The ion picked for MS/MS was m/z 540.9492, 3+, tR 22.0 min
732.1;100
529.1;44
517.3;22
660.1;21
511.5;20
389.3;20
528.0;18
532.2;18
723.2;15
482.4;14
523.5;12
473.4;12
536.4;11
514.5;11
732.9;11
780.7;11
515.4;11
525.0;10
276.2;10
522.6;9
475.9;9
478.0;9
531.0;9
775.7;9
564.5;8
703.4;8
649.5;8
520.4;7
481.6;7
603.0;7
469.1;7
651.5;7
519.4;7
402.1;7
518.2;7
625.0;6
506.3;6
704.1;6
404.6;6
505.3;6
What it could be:
- ASGSNDKPGSALFLTR (99%)
Modified residues: none
Chemical formula: C69H113N21O24
Monoisotopic mass: 1619.8267 Da
Intensity explained: 45%
Cleavages seen: 10 of 15
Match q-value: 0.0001
Protein: Multifunctional fusion protein (Tb10.70.4280, Q38BS5)
Protein positions: 517-532
Taxon: Trypanosoma brucei
Neutral mass: 1619.826 Da
Residues whose order the peaks leave open: G3-S4, P8-A11, T15-R16
Assignments: 276.2 is y2, 389.3 is y3, 478.0 is b11-H2O(2+), 481.6 is y9(2+), 517.3 is y15(3+), 519.4 is y4-NH3, 532.2 is b6, 536.4 is y4, 603.0 is y11(2+), 649.5 is y5, 660.1 is y12(2+), 732.1 is y14(2+), 775.7 is y15(2+)

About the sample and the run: The sample comes from Trypanosoma brucei brucei TREU927. Experimental condition: strain: TREU927; material: affinity-purified mitoribosomal small subunit assembly intermediate. Proteins were digested with trypsin. The experiment used LTQ Orbitrap Elite as its mass spectrometer. Fragments were measured at unit resolution, so match them within 0.5 m/z.